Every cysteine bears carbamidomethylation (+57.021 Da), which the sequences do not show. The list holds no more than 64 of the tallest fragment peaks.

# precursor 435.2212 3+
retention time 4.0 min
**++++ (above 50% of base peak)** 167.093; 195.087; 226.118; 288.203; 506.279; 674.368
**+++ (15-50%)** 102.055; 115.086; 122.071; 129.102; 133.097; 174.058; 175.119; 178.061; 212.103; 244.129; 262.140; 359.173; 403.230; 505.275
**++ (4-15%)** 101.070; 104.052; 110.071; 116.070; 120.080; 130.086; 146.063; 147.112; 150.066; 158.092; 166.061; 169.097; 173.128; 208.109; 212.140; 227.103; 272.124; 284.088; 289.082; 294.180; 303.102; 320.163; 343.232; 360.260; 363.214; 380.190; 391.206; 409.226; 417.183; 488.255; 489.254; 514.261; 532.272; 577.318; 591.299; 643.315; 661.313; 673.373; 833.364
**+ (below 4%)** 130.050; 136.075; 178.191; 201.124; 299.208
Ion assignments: y1 +R 175.119, y2 +L 288.203, y3 +D 403.230, y4 +E 532.272, y5 +E 661.313, y7 +GD 833.364, y7²⁺ 417.183, b3 +KTI 343.232, y1-NH3 158.092, y4-H2O 514.261, b2-H2O 212.140, Q immonium 101.070, E immonium 102.055
Best candidate: KTIQGDEEDLR
Conf.: very high, 99%
Runners-up: -
Formula: C53H90N16O22 | Measured neutral mass: 1302.642 Da

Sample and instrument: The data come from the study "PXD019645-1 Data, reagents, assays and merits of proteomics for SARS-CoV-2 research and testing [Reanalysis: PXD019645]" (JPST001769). Protein digestion was performed with trypsin. Acquisition was done on Orbitrap Fusion Lumos.